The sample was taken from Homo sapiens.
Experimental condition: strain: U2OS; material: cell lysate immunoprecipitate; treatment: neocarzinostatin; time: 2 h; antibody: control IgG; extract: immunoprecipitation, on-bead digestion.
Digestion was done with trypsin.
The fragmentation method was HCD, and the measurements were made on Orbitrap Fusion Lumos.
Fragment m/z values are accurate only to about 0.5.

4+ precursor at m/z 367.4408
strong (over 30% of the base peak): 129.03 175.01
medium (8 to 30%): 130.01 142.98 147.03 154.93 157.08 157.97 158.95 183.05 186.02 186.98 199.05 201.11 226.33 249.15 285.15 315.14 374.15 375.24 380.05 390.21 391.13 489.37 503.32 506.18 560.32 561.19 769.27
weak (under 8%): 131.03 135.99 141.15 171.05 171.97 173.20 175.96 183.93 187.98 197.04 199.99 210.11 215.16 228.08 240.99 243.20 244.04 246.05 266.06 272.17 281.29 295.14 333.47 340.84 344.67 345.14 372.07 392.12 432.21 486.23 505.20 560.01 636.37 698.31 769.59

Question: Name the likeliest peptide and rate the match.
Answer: GKFEDMAKADKAR, probability 0.99

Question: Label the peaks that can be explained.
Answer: y1-H2O 157.08; y1 175.01; b2 186.02; y2-H2O 228.08; y2 246.05; b3-H2O 315.14; y6^2+ 344.67; y3 374.15; y7^2+ 380.05; b7^2+ 390.21; y9^2+ 503.32; y5 560.32

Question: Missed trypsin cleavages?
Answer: The count is 3, after K2, K8 and K11.

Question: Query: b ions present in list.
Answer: b2 and b7.

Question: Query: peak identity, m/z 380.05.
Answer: At m/z 380.05 the ion is y7^2+, which denotes the last 7 residues (AKADKAR), charge 2+.

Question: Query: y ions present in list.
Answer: y1, y2, y3, y5, y6, y7 and y9.